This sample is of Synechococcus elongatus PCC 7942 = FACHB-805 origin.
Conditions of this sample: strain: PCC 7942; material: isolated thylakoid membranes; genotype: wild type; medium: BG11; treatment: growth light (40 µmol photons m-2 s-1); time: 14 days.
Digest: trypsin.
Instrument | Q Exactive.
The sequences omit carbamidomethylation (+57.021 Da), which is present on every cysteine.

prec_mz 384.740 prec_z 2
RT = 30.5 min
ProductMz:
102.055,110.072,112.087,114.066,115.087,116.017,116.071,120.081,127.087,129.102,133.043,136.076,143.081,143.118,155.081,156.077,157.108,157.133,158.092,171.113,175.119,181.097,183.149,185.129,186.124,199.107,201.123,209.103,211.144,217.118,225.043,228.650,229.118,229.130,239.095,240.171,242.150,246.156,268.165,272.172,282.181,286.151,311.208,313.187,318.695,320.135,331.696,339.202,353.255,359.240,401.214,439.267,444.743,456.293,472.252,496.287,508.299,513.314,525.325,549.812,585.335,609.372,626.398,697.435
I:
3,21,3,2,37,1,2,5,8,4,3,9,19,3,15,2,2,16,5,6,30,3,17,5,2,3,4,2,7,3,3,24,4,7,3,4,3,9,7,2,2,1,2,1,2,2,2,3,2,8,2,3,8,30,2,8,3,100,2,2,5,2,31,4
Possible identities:
1. AAIGPIAR - 0.99
Mods: none
Theoretical neutral mass: 767.4654 Da
Share of listed intensity explained: 78%
Observed mass: 767.465 Da
Residues whose order the peaks leave open: none
Peak identities: y1 = 175.119, y2 = 246.156, y3 = 359.240, y4 = 456.293, y4++ = 228.650, y5 = 513.314, y6 = 626.398, y7 = 697.435, b2 = 143.081, b4 = 313.187, y1-H2O = 157.108, y1-NH3 = 158.092, y2-NH3 = 229.130, y4-NH3 = 439.267, y5-NH3 = 496.287, y6-NH3 = 609.372, a2 = 115.087, int(GP-CO) = 127.087, int(IG-CO) = 143.118, int(GP) = 155.081, int(AI-CO) = 157.133, int(IG) = 171.113, int(PI-CO) = 183.149, int(AI) = 185.129, int(PI) = 211.144, int(AIG) = 242.150, int(IGP) = 268.165, int(PIA) = 282.181, int(AIGP) = 339.202, immonium R-NH3 = 112.087